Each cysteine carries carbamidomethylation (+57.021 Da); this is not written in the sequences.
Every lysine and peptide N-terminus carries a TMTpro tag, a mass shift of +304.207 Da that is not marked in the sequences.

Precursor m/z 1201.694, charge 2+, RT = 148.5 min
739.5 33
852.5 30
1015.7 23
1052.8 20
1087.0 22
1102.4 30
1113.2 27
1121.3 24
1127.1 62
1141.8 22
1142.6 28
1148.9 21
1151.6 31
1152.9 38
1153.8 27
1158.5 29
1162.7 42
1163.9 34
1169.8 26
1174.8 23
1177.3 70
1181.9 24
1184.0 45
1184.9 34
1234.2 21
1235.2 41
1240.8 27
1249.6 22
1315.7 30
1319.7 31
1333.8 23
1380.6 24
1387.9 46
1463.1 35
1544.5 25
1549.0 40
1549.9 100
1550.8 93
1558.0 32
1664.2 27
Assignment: WLLQGIFSTTVLCQK (0.99)
PTMs: only the fixed ones | Molecular formula: C99[13C]14H182N22[15N]4O28S | Calculated mass: 2401.3689 Da | Share of listed intensity explained: 26% | Cleavages seen: 7 of 14 | From protein: Large neutral amino acids transporter small subunit 1 (SLC7A5, Q01650) | Location: 484-498 | Taxon: Homo sapiens | Observed mass: 2401.373 Da | Order not fixed by the main ion series: W1-Q4, G5-I6, T10-V11, C13-K15
Marked peaks: [(739.5, "y3"), (852.5, "y4"), (1015.7, "b6"), (1052.8, "y6"), (1162.7, "b7"), (1163.9, "b7 M+1"), (1240.8, "y8"), (1249.6, "b8"), (1333.8, "b9-NH3"), (1387.9, "y9"), (1558.0, "y11"), (1664.2, "b12")]

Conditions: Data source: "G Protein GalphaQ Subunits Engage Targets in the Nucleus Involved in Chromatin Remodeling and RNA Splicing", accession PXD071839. The sample was prepared from Homo sapiens. Experimental condition: strain: HEK293A; material: cells; extract: streptavidin pulldown of biotinylated proteins; multiplexed conditions: Galphaq(Q209L)-TurboID, Galphaq(wild type)-TurboID, TurboID-CaaX control. The enzyme used for digestion was trypsin. Note that the data were acquired on Orbitrap Fusion with CID fragmentation. Fragment masses are of low resolution, good to about 0.5 m/z.